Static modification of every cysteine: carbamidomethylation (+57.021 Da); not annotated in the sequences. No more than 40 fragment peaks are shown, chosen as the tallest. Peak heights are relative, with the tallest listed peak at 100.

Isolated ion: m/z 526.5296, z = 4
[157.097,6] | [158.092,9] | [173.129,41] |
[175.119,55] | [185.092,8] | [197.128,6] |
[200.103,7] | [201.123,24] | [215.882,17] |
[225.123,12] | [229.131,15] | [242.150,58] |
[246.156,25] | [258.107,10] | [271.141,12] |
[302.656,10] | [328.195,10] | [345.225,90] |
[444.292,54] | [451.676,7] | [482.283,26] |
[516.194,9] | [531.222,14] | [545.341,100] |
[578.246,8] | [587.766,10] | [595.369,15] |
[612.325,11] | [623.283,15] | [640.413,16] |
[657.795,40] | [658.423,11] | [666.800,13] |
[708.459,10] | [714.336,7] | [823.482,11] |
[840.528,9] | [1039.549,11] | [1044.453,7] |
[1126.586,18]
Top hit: AAQESGQHHDLASLLTVVAR
Certainty: 0.99
Precursor mass error: +1.2 ppm
Cleavages seen: 11 of 19
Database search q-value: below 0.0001
From protein: Caspase 3 apoptosis cysteine peptidase (EmuJ_000462900, A0A068Y2Q6)
Location: 281-300
Protein's organism: Echinococcus multilocularis
Measured neutral mass: 2102.089 Da
Order not shown by the fragments: A1-Q3, E4-D10
Labelled peaks:
158.092	y1-17
173.129	SL-28 internal
175.119	y1
200.103	AQ internal
201.123	SL internal
229.131	y2-17
246.156	y2
258.107	QE internal
271.141	b3
328.195	y3-17
345.225	y3
444.292	y4
531.222	b10(2+)
545.341	y5
587.766	b11(2+)
623.283	b12(2+)
640.413	y6-18
657.795	b13-18(2+)
658.423	y6
666.800	b13(2+)
714.336	b14-18(2+)
840.528	y8-18

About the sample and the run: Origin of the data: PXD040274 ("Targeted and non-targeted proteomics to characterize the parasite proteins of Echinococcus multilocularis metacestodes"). Sample from Echinococcus multilocularis. The sample: material: metacestode vesicle tissue; method: nanoLC C18, Q Exactive, data-dependent label-free. Digestion: trypsin. The fragments were produced by HCD.